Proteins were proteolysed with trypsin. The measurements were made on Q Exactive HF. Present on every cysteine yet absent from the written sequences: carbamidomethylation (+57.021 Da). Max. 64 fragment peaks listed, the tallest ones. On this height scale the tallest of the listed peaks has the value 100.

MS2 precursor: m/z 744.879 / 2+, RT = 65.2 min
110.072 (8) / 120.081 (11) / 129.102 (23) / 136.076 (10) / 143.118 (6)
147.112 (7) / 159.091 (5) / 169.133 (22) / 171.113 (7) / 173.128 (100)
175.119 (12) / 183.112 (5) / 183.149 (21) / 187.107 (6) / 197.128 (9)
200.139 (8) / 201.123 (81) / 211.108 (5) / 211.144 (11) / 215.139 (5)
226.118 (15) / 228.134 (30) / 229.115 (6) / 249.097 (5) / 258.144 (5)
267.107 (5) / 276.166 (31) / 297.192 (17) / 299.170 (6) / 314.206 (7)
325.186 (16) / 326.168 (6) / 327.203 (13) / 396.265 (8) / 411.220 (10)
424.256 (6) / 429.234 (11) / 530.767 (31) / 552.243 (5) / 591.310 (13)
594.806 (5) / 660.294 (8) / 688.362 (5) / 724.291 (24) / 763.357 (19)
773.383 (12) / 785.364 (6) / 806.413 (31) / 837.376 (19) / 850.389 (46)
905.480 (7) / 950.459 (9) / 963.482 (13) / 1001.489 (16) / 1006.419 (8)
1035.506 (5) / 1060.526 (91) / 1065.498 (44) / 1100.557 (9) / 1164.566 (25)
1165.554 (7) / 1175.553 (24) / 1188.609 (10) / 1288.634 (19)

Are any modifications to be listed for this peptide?
No.

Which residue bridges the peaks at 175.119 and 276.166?
The gap equals 101.047 and corresponds to threonine (T), which has a residue mass of 101.048.

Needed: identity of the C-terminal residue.
R = arginine.

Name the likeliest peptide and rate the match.
TVLDPISGDLSDTR
Certainty: secure
Not ruled out: nothing close

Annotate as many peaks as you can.
- a2, 173.128
- y10, 1060.526
- b2, 201.123
- y8, 850.389
- y10^2+, 530.767
- y2, 276.166
- y11, 1175.553
- int(PI-CO), 183.149
- y12, 1288.634
- y7, 763.357
- y9, 963.482
- y5, 591.310
- y1, 175.119
- int(PI), 211.144
- b4, 429.234
- b4-H2O, 411.220
- b3, 314.206
- int(LDP), 326.168
- b2-H2O, 183.112
- int(ISG), 258.144

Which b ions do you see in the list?
b2, b3 and b4.